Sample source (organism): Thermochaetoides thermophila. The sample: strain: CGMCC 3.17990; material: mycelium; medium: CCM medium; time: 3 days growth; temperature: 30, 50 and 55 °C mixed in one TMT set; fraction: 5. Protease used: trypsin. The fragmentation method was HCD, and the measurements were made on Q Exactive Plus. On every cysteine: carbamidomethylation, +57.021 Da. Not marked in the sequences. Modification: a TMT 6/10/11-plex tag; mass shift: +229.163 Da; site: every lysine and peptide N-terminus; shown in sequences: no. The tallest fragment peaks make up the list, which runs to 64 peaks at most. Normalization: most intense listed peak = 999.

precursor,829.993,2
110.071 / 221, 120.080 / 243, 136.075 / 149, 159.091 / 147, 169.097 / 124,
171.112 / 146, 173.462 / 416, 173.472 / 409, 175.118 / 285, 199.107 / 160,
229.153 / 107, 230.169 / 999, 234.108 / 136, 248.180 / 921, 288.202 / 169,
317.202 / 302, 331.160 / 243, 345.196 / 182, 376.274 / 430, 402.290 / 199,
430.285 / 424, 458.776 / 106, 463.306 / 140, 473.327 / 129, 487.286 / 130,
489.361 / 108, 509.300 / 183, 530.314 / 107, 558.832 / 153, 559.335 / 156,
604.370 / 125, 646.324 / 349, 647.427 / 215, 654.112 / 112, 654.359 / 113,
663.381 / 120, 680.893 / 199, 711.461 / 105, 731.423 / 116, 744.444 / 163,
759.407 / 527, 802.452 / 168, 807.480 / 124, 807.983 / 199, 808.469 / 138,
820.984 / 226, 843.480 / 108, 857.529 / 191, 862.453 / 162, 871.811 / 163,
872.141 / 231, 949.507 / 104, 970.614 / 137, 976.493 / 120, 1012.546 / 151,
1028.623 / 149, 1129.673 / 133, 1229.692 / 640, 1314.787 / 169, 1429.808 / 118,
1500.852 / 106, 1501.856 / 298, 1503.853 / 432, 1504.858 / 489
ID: SIPELQDALSK
Reliability: highly likely
Alternative assignments: none found
Chemical formula: C68[13C]8H129N15[15N]2O23
Share of listed intensity explained: 28%
Cleavages seen: 5 of 10
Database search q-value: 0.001
Source protein: Ubiquitin carboxyl-terminal hydrolase (CTHT_0011600, G0S0X7)
Protein positions: 129-139
Species: Chaetomium thermophilum
Measured neutral mass: 1657.971 Da
Order not fixed by the main ion series: P3-D7, A8-L9
Interpreted peaks: 230.169 tag ion, 317.202 b1, 376.274 y1, 402.290 a2, 430.285 b2, 463.306 y2, 647.427 y4, 663.381 y10-NH3++, 744.444 y5-H2O, 820.984 precursor-H2O++, 1012.546 b7, 1229.692 y9